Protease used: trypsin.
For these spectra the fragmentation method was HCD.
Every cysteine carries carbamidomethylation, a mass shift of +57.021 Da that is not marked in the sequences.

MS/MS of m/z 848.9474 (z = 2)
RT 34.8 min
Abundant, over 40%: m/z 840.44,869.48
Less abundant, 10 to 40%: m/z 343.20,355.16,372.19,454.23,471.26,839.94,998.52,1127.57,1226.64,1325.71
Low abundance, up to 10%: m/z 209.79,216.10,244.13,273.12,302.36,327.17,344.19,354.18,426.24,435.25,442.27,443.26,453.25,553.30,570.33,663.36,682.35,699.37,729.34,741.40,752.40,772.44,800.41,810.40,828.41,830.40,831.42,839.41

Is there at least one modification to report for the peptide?
Negative.

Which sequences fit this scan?
QSGVVVEEPPPSKTSR
Match confidence: near certain

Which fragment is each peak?
869.48 is y8; 840.44 is p-NH3++; 839.94 is p-H2O++; 1127.57 is y10; 1226.64 is y11; 998.52 is y9; 372.19 is b4; 1325.71 is y12; 471.26 is b5; 454.23 is b5-NH3; 355.16 is b4-NH3; 343.20 is int SGVV; 828.41 is b8; 772.44 is y7; 426.24 is y8-H2O++; 741.40 is y14++; 553.30 is b6-NH3; 663.36 is y12++; 570.33 is b6; 344.19 is a4; 273.12 is b3; 810.40 is b8-H2O; 453.25 is b5-H2O; 244.13 is int SGV; 354.18 is b4-H2O; 435.25 is y8++; 216.10 is b2; 699.37 is b7; 443.26 is a5

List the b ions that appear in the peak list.
b2, b3, b4, b5, b6, b7 and b8.

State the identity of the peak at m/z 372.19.
Peak m/z 372.19 -> b4: the first 4 residues (QSGV), charge 1+.

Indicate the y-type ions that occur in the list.
y7, y8, y9, y10, y11, y12 and y14.